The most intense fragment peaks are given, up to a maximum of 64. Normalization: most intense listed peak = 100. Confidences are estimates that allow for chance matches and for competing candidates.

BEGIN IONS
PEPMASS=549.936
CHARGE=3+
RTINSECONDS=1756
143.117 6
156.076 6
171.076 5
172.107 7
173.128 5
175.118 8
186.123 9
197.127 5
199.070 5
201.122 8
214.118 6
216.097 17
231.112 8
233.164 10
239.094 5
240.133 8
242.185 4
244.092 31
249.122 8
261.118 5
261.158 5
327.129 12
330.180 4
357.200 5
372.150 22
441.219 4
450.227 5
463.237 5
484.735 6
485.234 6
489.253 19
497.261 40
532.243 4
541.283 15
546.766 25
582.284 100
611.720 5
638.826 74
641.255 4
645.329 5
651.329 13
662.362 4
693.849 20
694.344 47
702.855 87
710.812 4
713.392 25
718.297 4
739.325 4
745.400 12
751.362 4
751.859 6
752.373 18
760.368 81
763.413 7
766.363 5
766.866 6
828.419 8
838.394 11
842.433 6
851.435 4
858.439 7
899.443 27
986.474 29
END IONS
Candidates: {"[+57.0215]-ADQLADESLESTRR": 0.80}
Peak identities:
  582.28 y10^2
  702.86 y12^2
  760.37 y13^2
  638.83 y11^2
  694.34 y12-17^2
  244.09 b2
  546.77 y9^2
  372.15 b3
  693.85 y12-18^2
  489.25 y8^2
  216.10 a2
  201.12 SL internal
  175.12 y1
  485.23 b4
  751.86 y13-17^2
  173.13 SL-28 internal
  751.36 y13-18^2

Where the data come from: Origin (species): Homo sapiens. Proteins were subjected to digestion with trypsin. Setup: Orbitrap Fusion Lumos, HCD.